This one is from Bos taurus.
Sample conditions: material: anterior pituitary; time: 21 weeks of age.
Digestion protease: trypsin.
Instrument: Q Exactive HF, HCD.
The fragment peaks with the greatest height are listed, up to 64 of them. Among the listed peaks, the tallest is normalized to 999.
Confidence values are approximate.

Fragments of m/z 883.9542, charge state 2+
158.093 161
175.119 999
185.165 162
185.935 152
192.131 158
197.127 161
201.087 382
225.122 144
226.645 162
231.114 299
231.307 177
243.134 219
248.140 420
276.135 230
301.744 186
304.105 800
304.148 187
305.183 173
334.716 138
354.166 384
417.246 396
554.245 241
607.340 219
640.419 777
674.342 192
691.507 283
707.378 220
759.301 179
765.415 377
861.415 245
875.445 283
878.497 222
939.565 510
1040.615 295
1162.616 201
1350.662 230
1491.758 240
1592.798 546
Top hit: (pyro)-QLEAEAQALRQELER (90%)
PTMs: cyclisation to pyroglutamate on the N-terminus | Calculated monoisotopic mass: 1765.8959 Da | Intensity explained: 37% | Bonds covered: 6 of 14 | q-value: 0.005 | From protein: Pre-B-cell leukemia transcription factor-interacting protein 1 (PBXIP1, A6QLY7) | Residues: 389-403 | Taxon: Bos taurus | Stretches of unproven order: Q1-L2, A4-E5, A6-R10, Q11-E12, L13-E14
Fragment assignments:
| m/z | ion |
|---|---|
| 158.093 | y1-NH3 |
| 175.119 | y1 |
| 197.127 | a2 |
| 225.122 | b2 |
| 354.166 | b3 |
| 417.246 | y3 |
| 554.245 | b5 |
| 607.340 | y10^2 |
| 674.342 | y5 |
| 707.378 | y12^2 |
| 875.445 | p-NH3^2 |
| 1350.662 | b12 |
| 1592.798 | b14 |